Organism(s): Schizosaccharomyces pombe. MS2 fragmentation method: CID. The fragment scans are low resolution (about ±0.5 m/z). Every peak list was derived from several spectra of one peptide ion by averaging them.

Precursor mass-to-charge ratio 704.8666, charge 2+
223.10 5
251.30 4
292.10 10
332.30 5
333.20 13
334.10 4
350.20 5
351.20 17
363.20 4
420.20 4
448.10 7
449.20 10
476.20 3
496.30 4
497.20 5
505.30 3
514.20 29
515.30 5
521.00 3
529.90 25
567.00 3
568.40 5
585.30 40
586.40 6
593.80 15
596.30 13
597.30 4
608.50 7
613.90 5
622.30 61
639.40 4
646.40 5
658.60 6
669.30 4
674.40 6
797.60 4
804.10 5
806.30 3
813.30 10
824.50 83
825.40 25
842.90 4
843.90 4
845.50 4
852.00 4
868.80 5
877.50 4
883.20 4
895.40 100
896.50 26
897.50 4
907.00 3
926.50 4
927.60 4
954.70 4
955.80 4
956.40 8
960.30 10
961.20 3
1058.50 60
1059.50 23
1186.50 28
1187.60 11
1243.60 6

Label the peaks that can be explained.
[(351.20, "y3"), (514.20, "y4"), (585.30, "y5"), (813.30, "y7"), (960.30, "y8"), (1059.50, "y9"), (350.20, "b3"), (449.20, "b4"), (596.30, "b5"), (824.50, "b7"), (895.40, "b8"), (1058.50, "b9"), (529.90, "b9²⁺"), (1186.50, "b10"), (593.80, "b10²⁺"), (1243.60, "b11"), (622.30, "b11²⁺"), (497.20, "y4-NH3"), (332.30, "b3-H2O"), (806.30, "b7-H2O"), (877.50, "b8-H2O"), (568.40, "a5"), (333.20, "y3-H2O or b3-NH3"), (515.30, "y4+i"), (586.40, "y5+i"), (597.30, "b5+i"), (825.40, "b7+i"), (896.50, "b8+i"), (961.20, "y8+i"), (1187.60, "b10+i")]

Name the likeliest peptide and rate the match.
HLVVFDIAYQGF, almost certain, 99%

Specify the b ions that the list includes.
b3, b4, b5, b7, b8, b9, b10 and b11.

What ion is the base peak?
m/z 895.40 is identified as b8, representing the first 8 residues (HLVVFDIA), charge 1+.

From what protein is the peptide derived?
Aspartate aminotransferase, cytoplasmic (aat2, O42652), residues 214 to 225.

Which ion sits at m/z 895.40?
The peak at m/z 895.40 comes from b8, that is, the first 8 residues (HLVVFDIA), charge 1+.